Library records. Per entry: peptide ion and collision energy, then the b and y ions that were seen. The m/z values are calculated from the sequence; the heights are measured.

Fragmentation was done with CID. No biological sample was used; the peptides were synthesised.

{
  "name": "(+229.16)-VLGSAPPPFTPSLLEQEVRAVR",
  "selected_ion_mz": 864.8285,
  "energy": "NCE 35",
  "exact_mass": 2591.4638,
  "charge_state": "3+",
  "m_z": [300.701, 329.239, 429.251, 442.323, 493.773, 499.344, 586.376, 600.394, 657.413, 698.899, 729.437, 749.423, 754.466, 822.957, 851.519, 871.483, 920.010, 968.536, 986.538, 1004.055, 1047.571, 1076.081, 1095.640, 1124.631, 1132.624, 1160.149, 1196.688, 1209.683, 1380.772, 1396.791, 1735.983],
  "I": [0.010, 0.090, 0.050, 0.080, 0.010, 0.060, 0.170, 0.030, 0.370, 0.050, 0.010, 0.040, 0.020, 0.010, 0.010, 0.030, 0.080, 1.000, 0.030, 0.150, 0.060, 0.390, 0.030, 0.050, 0.600, 0.060, 0.040, 0.170, 0.030, 0.030, 0.010],
  "ion": ["y5++", "b1", "y7++", "b2", "y8++", "b3", "b4", "y5", "b5", "y12++", "y6", "y13++", "b6", "y14++", "b7", "y15++", "y16++", "y17++", "y8", "y18++", "y19++", "y20++", "b9", "b19++", "y21++", "b20++", "b10", "b21++", "b12", "y12", "b15"]
}

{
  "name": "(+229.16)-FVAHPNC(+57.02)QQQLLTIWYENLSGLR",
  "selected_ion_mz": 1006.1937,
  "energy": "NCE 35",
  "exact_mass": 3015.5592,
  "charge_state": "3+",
  "m_z": [345.224, 377.239, 432.257, 448.253, 476.307, 528.268, 545.341, 547.344, 592.298, 625.830, 656.327, 659.383, 676.354, 684.403, 720.356, 732.896, 776.898, 781.456, 788.426, 789.438, 833.440, 853.467, 883.964, 895.499, 917.497, 940.506, 951.489, 981.526, 1033.546, 1055.529, 1061.541, 1115.078, 1118.563, 1137.569, 1167.089, 1179.599, 1183.588, 1235.618, 1236.620, 1250.653, 1271.137, 1293.162, 1311.647, 1320.671, 1336.678, 1351.700, 1365.189, 1421.731, 1439.705, 1464.785, 1552.789, 1577.869, 1665.873, 1705.927],
  "I": [0.031, 0.078, 0.047, 0.047, 0.094, 0.047, 0.047, 0.203, 0.094, 0.016, 0.406, 0.125, 0.031, 0.422, 0.672, 0.031, 0.969, 0.031, 0.203, 0.078, 0.703, 0.047, 0.188, 0.062, 0.078, 0.172, 0.391, 0.016, 0.094, 0.031, 0.016, 0.094, 0.031, 1.000, 0.250, 0.094, 0.031, 0.047, 0.062, 0.266, 0.016, 0.125, 0.047, 0.031, 0.094, 0.453, 0.031, 0.047, 0.031, 0.250, 0.016, 0.078, 0.016, 0.031],
  "ion": ["y3", "b1", "y4", "b6++", "b2", "b7++", "y5", "b3", "b8++", "y10++", "b9++", "y6", "y11++", "b4", "b10++", "y12++", "b11++", "b5", "y7", "y13++", "b12++", "y14++", "b13++", "b6", "y15++", "b14++", "y8", "y16++", "b15++", "b7", "y17++", "b16++", "y18++", "y9", "y19++", "b17++", "b8", "y20++", "b18++", "y10", "y21++", "b19++", "b9", "y22++", "b20++", "y11", "b21++", "b22++", "b10", "y12", "b11", "y13", "b12", "y14"]
}

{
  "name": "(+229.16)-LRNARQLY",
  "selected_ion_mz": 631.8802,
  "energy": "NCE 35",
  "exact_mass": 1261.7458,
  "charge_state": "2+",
  "m_z": [295.165, 342.721, 343.254, 382.706, 420.772, 423.224, 460.757, 484.801, 499.355, 541.343, 579.325, 613.398, 650.362, 684.435, 764.405, 840.537, 920.506],
  "I": [0.020, 0.010, 0.050, 0.020, 0.280, 0.010, 0.050, 0.460, 0.090, 1.000, 0.080, 0.200, 0.090, 0.040, 0.150, 0.070, 0.020],
  "ion": ["y2", "b4++", "b1", "y6++", "b5++", "y3", "y7++", "b6++", "b2", "b7++", "y4", "b3", "y5", "b4", "y6", "b5", "y7"]
}

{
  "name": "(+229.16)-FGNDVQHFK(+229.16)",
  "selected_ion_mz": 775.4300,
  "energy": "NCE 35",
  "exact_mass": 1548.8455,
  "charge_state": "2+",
  "m_z": [376.276, 377.239, 434.260, 514.262, 523.344, 548.303, 587.796, 660.403, 663.330, 762.398, 788.462, 887.530, 890.457, 1002.557, 1027.516, 1116.600, 1173.621, 1174.584],
  "I": [0.320, 0.120, 0.040, 0.030, 0.490, 0.100, 0.080, 0.390, 1.000, 0.140, 0.090, 0.800, 0.350, 0.080, 0.330, 0.050, 0.180, 0.270],
  "ion": ["y1", "b1", "b2", "b7++", "y2", "b3", "b8++", "y3", "b4", "b5", "y4", "y5", "b6", "y6", "b7", "y7", "y8", "b8"]
}

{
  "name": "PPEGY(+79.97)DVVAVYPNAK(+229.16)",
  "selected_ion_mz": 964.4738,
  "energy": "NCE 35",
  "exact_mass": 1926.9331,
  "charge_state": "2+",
  "m_z": [324.155, 376.276, 381.177, 447.313, 561.356, 624.207, 658.409, 739.233, 774.389, 802.900, 821.472, 838.302, 867.421, 915.947, 920.540, 937.370, 991.577, 1008.407, 1090.646, 1107.476, 1189.714, 1270.539, 1304.741, 1367.592, 1481.635, 1552.672, 1604.792],
  "I": [0.020, 0.140, 0.020, 0.060, 0.040, 0.130, 0.690, 0.200, 0.020, 0.020, 0.900, 0.160, 0.050, 1.000, 0.300, 0.310, 0.340, 0.140, 0.140, 0.430, 0.140, 0.210, 0.030, 0.010, 0.010, 0.040, 0.010],
  "ion": ["b3", "y1", "b4", "y2", "y3", "b5", "y4", "b6", "y11++", "y12++", "y5", "b7", "y13++", "y14++", "y6", "b8", "y7", "b9", "y8", "b10", "y9", "b11", "y10", "b12", "b13", "b14", "y12"]
}

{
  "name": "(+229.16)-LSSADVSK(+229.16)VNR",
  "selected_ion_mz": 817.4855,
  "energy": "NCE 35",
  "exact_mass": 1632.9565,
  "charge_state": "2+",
  "m_z": [289.162, 343.254, 388.230, 430.286, 466.298, 517.318, 523.811, 559.330, 588.355, 602.846, 623.874, 646.362, 673.408, 703.382, 730.430, 745.488, 802.451, 832.520, 889.483, 931.589, 1046.616, 1117.653, 1204.685, 1246.741, 1291.717, 1345.809, 1459.852],
  "I": [0.010, 0.160, 0.030, 0.090, 0.160, 0.080, 0.020, 0.030, 0.100, 0.040, 0.070, 0.050, 0.100, 1.000, 0.280, 0.070, 0.230, 0.130, 0.030, 0.950, 0.110, 0.100, 0.110, 0.030, 0.340, 0.030, 0.150],
  "ion": ["y2", "b1", "y3", "b2", "y6++", "b3", "y7++", "y8++", "b4", "y9++", "b8++", "y10++", "b9++", "b5", "b10++", "y4", "b6", "y5", "b7", "y6", "y7", "y8", "y9", "b8", "y10", "b9", "b10"]
}

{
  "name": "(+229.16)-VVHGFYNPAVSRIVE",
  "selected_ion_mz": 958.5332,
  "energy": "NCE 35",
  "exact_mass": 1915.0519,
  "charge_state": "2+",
  "m_z": [329.239, 428.307, 516.314, 523.785, 565.366, 572.311, 574.309, 603.346, 607.830, 622.387, 657.364, 700.880, 702.414, 744.883, 769.456, 773.452, 778.930, 794.418, 835.472, 870.504, 885.007, 932.519, 984.547, 1046.562, 1143.615, 1147.611, 1214.652, 1294.679, 1313.720, 1351.700, 1400.752, 1488.759, 1587.828, 1669.938],
  "I": [0.400, 0.520, 0.040, 0.180, 0.370, 0.160, 0.010, 0.170, 0.180, 0.190, 0.150, 0.070, 0.080, 0.100, 0.240, 0.050, 0.750, 0.110, 0.620, 0.750, 1.000, 0.180, 0.250, 0.500, 0.020, 0.340, 0.090, 0.200, 0.160, 0.850, 0.020, 0.640, 0.370, 0.010],
  "ion": ["b1", "b2", "y4", "b7++", "b3", "b8++", "y10++", "y5", "b9++", "b4", "b10++", "b11++", "y6", "y13++", "b5", "y7", "b12++", "y14++", "b13++", "y8", "b14++", "b6", "y9", "b7", "b8", "y10", "b9", "y11", "b10", "y12", "b11", "y13", "y14", "b13"]
}

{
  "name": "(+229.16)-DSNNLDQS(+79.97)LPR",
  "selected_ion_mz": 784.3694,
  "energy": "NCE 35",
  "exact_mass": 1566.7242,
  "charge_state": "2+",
  "m_z": [272.172, 345.197, 385.256, 454.716, 511.737, 546.272, 552.254, 568.758, 612.274, 660.315, 680.313, 773.399, 795.340, 888.426, 908.424, 1016.485, 1022.467, 1136.510, 1183.483, 1223.542, 1296.567, 1393.620],
  "I": [0.180, 0.120, 0.090, 0.060, 0.010, 0.030, 0.020, 0.030, 0.040, 0.050, 0.180, 0.080, 0.020, 1.000, 0.030, 0.070, 0.020, 0.020, 0.010, 0.100, 0.010, 0.010],
  "ion": ["y2", "b1", "y3", "y7++", "y8++", "b3", "y4", "y9++", "y10++", "b4", "y5", "b5", "y6", "b6", "y7", "b7", "y8", "y9", "b8", "y10", "b9", "b10"]
}